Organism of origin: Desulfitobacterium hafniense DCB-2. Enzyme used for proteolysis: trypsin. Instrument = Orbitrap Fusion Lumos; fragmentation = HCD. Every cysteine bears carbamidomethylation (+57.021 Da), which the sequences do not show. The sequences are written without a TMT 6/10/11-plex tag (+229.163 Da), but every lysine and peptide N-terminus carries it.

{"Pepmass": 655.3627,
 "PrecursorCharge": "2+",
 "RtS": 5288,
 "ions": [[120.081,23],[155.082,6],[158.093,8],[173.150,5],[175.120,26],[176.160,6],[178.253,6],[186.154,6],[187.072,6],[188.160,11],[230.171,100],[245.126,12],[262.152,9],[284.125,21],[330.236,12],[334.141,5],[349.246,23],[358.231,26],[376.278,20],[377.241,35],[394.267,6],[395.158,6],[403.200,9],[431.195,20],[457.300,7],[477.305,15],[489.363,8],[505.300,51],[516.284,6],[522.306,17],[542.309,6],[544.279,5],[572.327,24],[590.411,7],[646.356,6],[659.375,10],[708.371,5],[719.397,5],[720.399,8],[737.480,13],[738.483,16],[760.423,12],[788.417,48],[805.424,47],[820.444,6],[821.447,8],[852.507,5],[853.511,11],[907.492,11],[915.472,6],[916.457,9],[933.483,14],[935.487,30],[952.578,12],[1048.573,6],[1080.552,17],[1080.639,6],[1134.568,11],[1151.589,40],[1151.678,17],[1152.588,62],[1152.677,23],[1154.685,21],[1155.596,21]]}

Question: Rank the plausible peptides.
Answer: FQPGEFISR (confidence 0.99)

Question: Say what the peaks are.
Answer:
imm(F) 120.08
y1-NH3 158.09
y1 175.12
whole tag 230.17
y2-NH3 245.13
y2 262.15
PGE internal 284.13
GEF internal 334.14
a1 349.25
b1 377.24
PGEF internal 431.20
a2 477.31
b2 505.30
y4 522.31
PGEFI internal 544.28
parent-H2O++ 646.36
b4 659.38
y6 708.37
a5 760.42
b5 788.42
y7 805.42
a6 907.49
y8-H2O 915.47
y8-NH3 916.46
y8 933.48
b6 935.49
b7 1048.57

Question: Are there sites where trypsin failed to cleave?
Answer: No site was missed.

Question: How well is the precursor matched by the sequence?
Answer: theoretical_mz=655.3587; error=+6.0 ppm.